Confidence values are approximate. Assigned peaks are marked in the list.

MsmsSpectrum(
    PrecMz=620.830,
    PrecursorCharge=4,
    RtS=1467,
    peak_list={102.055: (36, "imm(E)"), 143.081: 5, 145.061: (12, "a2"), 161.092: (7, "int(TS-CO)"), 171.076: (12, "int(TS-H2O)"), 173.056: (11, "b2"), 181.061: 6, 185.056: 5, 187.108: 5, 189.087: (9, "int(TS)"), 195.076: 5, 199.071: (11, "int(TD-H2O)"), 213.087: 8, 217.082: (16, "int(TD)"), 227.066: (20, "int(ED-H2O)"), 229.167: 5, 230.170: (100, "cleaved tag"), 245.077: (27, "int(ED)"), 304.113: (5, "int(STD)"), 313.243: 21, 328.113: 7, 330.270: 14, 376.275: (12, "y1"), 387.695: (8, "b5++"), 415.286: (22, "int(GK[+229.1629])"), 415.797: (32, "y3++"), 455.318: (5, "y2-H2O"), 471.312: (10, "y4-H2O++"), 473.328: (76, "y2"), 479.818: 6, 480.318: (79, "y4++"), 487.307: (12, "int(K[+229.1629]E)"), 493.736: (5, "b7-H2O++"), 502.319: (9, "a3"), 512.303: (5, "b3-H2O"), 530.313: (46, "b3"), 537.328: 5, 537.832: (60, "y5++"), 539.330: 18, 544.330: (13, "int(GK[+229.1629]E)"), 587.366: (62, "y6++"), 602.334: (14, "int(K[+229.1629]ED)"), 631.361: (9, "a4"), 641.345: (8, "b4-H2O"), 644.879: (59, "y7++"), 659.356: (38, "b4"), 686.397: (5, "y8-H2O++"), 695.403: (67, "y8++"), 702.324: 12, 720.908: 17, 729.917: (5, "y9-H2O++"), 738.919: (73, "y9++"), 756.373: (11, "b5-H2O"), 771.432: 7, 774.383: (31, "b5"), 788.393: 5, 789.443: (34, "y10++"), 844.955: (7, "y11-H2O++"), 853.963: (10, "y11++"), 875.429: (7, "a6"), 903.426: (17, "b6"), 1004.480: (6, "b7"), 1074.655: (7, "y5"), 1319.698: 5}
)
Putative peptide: DGK[+229.1629]EDETSTDVDEK[+229.1629]PK[+229.1629]
P(correct): 0.99
Formula: C96[13C]12H177N22[15N]3O40
Calculated monoisotopic mass: 2479.2898 Da
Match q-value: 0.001
Protein: Monocarboxylate transporter 1 (Slc16a1, P53987)
Protein positions: 453-468
Observed mass: 2479.291 Da

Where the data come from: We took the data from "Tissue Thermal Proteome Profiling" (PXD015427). The biological source of the sample is Rattus norvegicus. Protein digestion was performed with trypsin. Instrument used: Q Exactive. Fragmentation used: HCD.